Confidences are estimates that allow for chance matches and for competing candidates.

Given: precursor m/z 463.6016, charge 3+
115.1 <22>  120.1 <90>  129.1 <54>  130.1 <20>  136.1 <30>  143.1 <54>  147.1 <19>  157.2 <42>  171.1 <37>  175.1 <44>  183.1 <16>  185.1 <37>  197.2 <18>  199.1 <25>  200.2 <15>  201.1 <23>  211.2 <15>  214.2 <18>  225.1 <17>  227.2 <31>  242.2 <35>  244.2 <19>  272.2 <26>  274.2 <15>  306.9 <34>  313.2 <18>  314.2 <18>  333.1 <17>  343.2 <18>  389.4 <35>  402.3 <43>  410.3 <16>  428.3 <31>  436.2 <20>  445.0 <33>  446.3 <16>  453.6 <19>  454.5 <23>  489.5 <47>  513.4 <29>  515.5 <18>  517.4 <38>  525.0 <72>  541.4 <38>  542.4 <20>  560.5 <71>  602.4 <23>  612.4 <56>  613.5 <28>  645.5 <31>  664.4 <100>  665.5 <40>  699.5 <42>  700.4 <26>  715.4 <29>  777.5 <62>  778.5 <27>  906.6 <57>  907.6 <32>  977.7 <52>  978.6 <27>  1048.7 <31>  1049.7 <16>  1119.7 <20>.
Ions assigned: y1 at 175.1, y2 at 274.2, y3 at 402.3, y4 at 517.4, y5 at 664.4, y6 at 777.5, y6^2+ at 389.4, y7 at 906.6, y8 at 977.7, y8^2+ at 489.5, y9 at 1048.7, y9^2+ at 525.0, y10 at 1119.7, y10^2+ at 560.5, y12^2+ at 645.5, b2 at 157.2, b7 at 612.4, b7^2+ at 306.9, a2 at 129.1, b6^2+ or a3 at 242.2, Imm-F at 120.1, b7 iso1 at 613.5, y5 iso1 at 665.5, y6 iso1 at 778.5, y7 iso1 at 907.6, y8 iso1 at 978.6, y9 iso1 at 1049.7
Likeliest peptide: VGLAAAEIFDKVR (confidence 0.99)
Chemical formula: C63H105N17O18
Intensity explained: 57%
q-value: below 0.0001
Neutral mass: 1387.783 Da
Stretches of unproven order: none

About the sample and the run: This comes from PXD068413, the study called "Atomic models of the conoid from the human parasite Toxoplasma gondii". Sample: Toxoplasma gondii. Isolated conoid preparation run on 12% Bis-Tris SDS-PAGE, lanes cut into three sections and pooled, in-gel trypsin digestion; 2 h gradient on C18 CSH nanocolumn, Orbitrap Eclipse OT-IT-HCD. Protease used: trypsin. Acquired on Orbitrap Eclipse. MS2 resolution: low (0.5 m/z tolerance).